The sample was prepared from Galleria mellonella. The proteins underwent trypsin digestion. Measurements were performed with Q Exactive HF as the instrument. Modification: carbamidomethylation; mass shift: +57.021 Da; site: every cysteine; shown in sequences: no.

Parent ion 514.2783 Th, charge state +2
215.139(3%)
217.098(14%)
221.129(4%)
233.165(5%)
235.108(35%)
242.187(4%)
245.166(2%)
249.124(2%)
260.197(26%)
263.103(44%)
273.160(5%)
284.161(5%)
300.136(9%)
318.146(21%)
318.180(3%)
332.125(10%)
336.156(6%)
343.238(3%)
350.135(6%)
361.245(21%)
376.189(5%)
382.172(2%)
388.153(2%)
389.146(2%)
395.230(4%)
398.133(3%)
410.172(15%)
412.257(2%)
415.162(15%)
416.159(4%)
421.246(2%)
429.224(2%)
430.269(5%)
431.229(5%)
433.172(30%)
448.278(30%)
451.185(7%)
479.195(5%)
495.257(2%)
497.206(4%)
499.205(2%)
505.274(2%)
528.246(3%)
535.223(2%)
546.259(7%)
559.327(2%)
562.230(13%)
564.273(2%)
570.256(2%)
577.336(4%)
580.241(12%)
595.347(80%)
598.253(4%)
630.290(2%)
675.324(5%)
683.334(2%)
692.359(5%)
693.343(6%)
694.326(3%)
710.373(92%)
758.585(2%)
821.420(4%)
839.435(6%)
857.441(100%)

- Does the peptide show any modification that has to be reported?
  None.

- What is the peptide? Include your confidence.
  #1 GLFDFSTIK 99%

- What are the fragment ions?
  {"215.14": "TI internal", "217.10": "FS-H2O internal", "235.11": "FS internal", "242.19": "y2-H2O", "260.20": "y2", "263.10": "FD internal", "318.15": "FST-H2O internal", "318.18": "b3", "332.13": "DFS-H2O internal", "336.16": "FST internal", "343.24": "y3-H2O", "350.14": "DFS internal", "361.25": "y3", "376.19": "LFD internal", "410.17": "FDF internal", "429.22": "y7(2+)", "430.27": "y4-H2O", "448.28": "y4", "451.19": "DFST internal", "497.21": "FDFS internal", "505.27": "precursor-H2O(2+)", "577.34": "y5-H2O", "595.35": "y5", "692.36": "y6-H2O", "693.34": "y6-NH3", "710.37": "y6", "839.44": "y7-H2O", "857.44": "y7"}

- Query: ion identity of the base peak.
  The identity of the m/z 857.441 peak is y7: the last 7 residues (FDFSTIK), charge 1+.

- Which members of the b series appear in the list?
  b3.